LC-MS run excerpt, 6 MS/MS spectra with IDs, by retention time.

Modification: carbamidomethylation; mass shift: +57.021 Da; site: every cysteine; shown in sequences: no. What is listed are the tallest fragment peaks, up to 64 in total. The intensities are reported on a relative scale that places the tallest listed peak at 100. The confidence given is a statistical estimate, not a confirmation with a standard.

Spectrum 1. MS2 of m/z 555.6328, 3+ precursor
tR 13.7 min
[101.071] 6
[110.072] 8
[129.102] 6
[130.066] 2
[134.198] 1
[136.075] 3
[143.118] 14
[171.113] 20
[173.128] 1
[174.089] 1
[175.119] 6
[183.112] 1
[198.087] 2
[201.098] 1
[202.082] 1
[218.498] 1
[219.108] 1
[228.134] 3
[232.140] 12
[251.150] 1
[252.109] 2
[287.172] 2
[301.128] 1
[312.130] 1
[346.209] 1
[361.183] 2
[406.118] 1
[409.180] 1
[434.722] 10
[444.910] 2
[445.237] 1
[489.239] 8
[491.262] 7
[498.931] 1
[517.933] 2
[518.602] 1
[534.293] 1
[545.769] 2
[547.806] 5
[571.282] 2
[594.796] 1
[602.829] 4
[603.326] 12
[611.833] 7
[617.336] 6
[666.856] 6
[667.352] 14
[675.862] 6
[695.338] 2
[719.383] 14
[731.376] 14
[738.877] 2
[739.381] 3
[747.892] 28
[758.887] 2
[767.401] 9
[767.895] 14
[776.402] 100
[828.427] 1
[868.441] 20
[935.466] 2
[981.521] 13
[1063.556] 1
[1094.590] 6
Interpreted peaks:
y1 +R 175.119
y2 +G 232.140
y3 +E 361.183
y4 +Q 489.239
y5 +K 617.336
y6 +N 731.376
y7 +H 868.441
y7²⁺ 434.722
y8 +L 981.521
y8²⁺ 491.262
y9²⁺ +L 547.806
y10²⁺ +Q 611.833
y11²⁺ +Q 675.862
y12²⁺ +S 719.383
y13²⁺ +G 747.892
y13³⁺ 498.931
y14²⁺ +G 776.402
y14³⁺ 517.933
b2 +LG 171.113
b3 +G 228.134
b6 +SQQ 571.282
y10-H2O²⁺ 602.829
y10-NH3²⁺ 603.326
y11-H2O²⁺ 666.856
y13-NH3²⁺ 739.381
y14-H2O²⁺ 767.401
y14-NH3²⁺ 767.895
a2 143.118
internal GGS 202.082
internal LH 251.150
internal HN 252.109
immonium Q 101.071
immonium H 110.072
Best candidate: LGGSQQLLHNKQEGR
Match probability: 0.99

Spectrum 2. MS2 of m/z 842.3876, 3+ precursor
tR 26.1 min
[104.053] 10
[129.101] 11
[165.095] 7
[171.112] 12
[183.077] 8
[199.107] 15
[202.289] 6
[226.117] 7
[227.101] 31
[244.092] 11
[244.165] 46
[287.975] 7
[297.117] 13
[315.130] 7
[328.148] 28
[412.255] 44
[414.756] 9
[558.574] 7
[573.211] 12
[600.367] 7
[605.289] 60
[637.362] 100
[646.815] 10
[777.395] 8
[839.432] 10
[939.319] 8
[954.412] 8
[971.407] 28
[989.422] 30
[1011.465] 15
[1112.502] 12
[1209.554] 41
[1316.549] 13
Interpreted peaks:
y2 +PK 244.165
y4 +PA 412.255
y6 +PQ 637.362
y8 +SD 839.432
y10 +GD 1011.465
y11 +T 1112.502
y12 +P 1209.554
y12²⁺ 605.289
b3 +EAN 315.130
b9 989.422
b12 +PET 1316.549
y1-H2O 129.101
y13-H2O²⁺ 646.815
b2-H2O 183.077
b3-H2O 297.117
b9-H2O 971.407
internal TP-CO 171.112
internal TP 199.107
internal PQ 226.117
internal PE 227.101
internal NE 244.092
internal PET 328.148
internal PTGDSD 573.211
immonium M 104.053
Best candidate: EANEANKTMPETPTGDSDPQPAPK
Match probability: 0.90

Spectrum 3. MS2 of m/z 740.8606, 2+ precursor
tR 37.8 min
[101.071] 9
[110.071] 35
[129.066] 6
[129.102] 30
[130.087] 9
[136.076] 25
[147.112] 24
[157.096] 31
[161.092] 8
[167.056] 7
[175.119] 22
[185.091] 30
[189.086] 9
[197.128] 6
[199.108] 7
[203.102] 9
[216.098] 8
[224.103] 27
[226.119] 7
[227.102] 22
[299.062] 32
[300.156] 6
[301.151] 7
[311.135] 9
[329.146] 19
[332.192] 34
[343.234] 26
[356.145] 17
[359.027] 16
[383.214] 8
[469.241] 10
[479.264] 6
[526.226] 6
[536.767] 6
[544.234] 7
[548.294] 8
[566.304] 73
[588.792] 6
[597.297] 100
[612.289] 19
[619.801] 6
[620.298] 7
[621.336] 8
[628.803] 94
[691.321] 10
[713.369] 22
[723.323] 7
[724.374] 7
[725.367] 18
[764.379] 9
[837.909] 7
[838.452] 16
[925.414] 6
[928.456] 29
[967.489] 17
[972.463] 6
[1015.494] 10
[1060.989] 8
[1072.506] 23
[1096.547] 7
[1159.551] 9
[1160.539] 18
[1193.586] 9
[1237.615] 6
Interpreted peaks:
y1 +K 147.112
y3 +GQ 332.192
y5 +PH 566.304
y6 +F 713.369
y8 +SQ 928.456
y9 +S 1015.494
y10 +G 1072.506
y10²⁺ 536.767
y11 +S 1159.551
y12²⁺ +P 628.803
y1-H2O 129.102
y1-NH3 130.087
y12-H2O²⁺ 619.801
y12-NH3²⁺ 620.298
a2 197.128
internal PSGS 329.146
internal PSGSSQ 544.234
immonium Q 101.071
immonium H 110.071
Best candidate: [Gln->pyro-Glu]-QLPSGSSQFPHGQK
Match probability: 0.99

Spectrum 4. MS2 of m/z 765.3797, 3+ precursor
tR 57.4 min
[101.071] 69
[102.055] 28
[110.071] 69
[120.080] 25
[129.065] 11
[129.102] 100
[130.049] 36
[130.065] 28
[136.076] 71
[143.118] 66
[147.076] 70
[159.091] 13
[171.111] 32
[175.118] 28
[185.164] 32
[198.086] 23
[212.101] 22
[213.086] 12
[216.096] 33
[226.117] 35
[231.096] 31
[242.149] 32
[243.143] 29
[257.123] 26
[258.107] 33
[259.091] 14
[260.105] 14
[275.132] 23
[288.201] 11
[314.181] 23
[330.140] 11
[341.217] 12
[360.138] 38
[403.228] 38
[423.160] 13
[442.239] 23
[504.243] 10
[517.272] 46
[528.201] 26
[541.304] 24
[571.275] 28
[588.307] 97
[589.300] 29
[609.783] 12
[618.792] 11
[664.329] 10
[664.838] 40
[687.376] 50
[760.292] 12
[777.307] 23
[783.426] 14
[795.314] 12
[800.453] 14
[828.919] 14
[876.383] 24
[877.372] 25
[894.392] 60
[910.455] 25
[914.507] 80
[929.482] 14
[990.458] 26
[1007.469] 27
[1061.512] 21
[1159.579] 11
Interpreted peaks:
y1 +Q 147.076
y2 +Q 275.132
y3 +K 403.228
y4 +N 517.272
y5 +A 588.307
y6 +V 687.376
y7 +L 800.453
y8 +E 929.482
y10 +TE 1159.579
b4 330.140
b8 795.314
b9 +V 894.392
b10 +L 1007.469
y1-H2O 129.065
y1-NH3 130.049
y2-H2O 257.123
y2-NH3 258.107
y5-NH3 571.275
y7-NH3 783.426
y16-NH3²⁺ 910.455
b6-NH3 528.201
b8-H2O 777.307
b9-H2O 876.383
b9-NH3 877.372
b10-NH3 990.458
a1 101.071
internal VA-CO 143.118
internal VA 171.111
internal SQ-H2O 198.086
internal TE-H2O 213.086
internal SQ 216.096
internal TE 231.096
internal LQ 242.149
internal NK 243.143
internal EE 259.091
internal ANK 314.181
internal VLQ 341.217
internal TEE 360.138
internal ANKQ 442.239
immonium E 102.055
immonium Y 136.076
Best candidate: QGGSQSSYVLQTEELVANKQQ
Match probability: 0.99

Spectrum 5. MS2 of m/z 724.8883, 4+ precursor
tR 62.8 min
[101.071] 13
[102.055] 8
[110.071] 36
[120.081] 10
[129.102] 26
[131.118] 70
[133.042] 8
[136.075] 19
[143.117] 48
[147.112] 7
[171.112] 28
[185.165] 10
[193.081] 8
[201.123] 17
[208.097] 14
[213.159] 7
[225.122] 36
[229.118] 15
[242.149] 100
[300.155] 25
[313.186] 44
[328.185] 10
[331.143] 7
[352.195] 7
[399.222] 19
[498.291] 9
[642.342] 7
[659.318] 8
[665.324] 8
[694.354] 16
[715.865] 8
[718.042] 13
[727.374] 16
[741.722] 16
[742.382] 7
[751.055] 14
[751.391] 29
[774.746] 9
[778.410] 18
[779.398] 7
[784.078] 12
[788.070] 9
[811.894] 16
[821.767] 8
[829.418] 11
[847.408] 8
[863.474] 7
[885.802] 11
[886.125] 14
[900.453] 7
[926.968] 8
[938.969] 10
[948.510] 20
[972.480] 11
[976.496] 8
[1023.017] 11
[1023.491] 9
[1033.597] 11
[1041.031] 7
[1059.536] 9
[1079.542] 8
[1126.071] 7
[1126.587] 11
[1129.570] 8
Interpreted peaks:
y2 +SS 193.081
y15²⁺ 811.894
y16²⁺ +A 847.408
y18²⁺ +HL 972.480
y19²⁺ +T 1023.017
y20²⁺ +I 1079.542
y25³⁺ 885.802
b2 +LQ 242.149
b3 +A 313.186
b2-NH3 225.122
internal AVE 300.155
internal VEV 328.185
internal ITH 352.195
internal AVEV 399.222
immonium Q 101.071
immonium E 102.055
immonium H 110.071
Best candidate: LQAVEVVITHLAPGTKHETWSGHVISS
Match probability: 0.90

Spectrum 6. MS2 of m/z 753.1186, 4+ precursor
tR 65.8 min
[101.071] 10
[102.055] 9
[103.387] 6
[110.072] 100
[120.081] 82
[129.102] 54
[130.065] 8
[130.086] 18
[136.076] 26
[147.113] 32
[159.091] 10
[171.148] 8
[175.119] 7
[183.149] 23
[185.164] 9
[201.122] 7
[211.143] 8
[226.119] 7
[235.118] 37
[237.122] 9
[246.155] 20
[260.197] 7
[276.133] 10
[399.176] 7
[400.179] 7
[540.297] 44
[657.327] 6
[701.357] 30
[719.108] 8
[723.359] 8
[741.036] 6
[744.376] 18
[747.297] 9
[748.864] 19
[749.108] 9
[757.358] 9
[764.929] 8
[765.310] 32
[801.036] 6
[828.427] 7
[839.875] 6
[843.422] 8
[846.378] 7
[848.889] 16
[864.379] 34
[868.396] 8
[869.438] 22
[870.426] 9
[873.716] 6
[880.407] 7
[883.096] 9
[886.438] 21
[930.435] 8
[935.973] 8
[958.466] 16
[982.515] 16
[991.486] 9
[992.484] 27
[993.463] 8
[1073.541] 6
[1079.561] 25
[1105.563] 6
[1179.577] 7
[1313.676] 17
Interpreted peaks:
y1 +K 147.113
y2 +L 260.197
y7 869.438
y8 +L 982.515
y9 +P 1079.561
y9²⁺ 540.297
y11 +PH 1313.676
y15²⁺ 886.438
y16²⁺ +V 935.973
y18²⁺ +FQ 1073.541
b2 +HP 235.118
b7 765.310
b8 +V 864.379
b15²⁺ 848.889
y1-H2O 129.102
y1-NH3 130.086
y17-NH3²⁺ 991.486
b7-H2O 747.297
b8-H2O 846.378
b15-H2O²⁺ 839.875
parent-NH3⁴⁺ 748.864
internal PL-CO 183.149
internal SL 201.122
internal PL 211.143
internal FQ 276.133
immonium Q 101.071
immonium E 102.055
immonium H 110.072
immonium F 120.081
immonium Y 136.076
Best candidate: HPEDTGQVFQVSHSFPHPLYDMSLLK
Match probability: 0.90

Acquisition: Sampled organism(s): Homo sapiens. Sample details: material: ejaculated spermatozoa. Tandem mass spectra were obtained by HCD.